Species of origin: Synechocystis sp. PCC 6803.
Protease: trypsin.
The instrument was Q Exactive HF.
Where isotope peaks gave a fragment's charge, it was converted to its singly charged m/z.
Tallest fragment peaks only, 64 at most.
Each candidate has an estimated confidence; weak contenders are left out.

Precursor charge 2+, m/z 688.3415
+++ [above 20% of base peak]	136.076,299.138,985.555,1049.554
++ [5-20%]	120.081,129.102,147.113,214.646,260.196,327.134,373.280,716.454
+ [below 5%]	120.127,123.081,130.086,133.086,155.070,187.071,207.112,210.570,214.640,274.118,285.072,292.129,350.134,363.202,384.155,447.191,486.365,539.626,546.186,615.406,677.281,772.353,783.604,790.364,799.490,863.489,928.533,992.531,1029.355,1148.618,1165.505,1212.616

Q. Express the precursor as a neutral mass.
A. Neutral mass: 1374.668 Da; formula: (m/z − 1.00728) × 2.

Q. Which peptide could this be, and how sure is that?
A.
* YYGEM(ox)TELLLK | 0.99

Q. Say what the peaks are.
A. 147.11 y1+ +K; 260.20 y2+ +L; 373.28 y3+ +L; 486.37 y4+ +L; 615.41 y5+ +E; 716.45 y6+ +T; 863.49 y7+ +M(ox); 992.53 y8+ +E; 1049.55 y9+ +G; 1212.62 y10+ +Y; 327.13 b2+ +YY; 384.16 b3+ +G; 129.10 y1-H2O+; 130.09 y1-NH3+; 799.49 y7-CH4SO+; 928.53 y8-CH4SO+; 985.56 y9-CH4SO+; 1148.62 y10-CH4SO+; 299.14 a2+; 187.07 int GE; 350.13 int YGE; 136.08 immonium Y

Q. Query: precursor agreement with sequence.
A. The calculated m/z equals 688.3443; accordingly, the error equals -4.1 ppm.

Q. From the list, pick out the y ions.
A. y1, y2, y3, y4, y5, y6, y7, y8, y9 and y10.

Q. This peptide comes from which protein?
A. Phosphoribulokinase (prk, P37101), residues 283 to 293.

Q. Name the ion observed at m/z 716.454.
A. What appears at m/z 716.454 is y6+, namely the last 6 residues (TELLLK), charge 1+.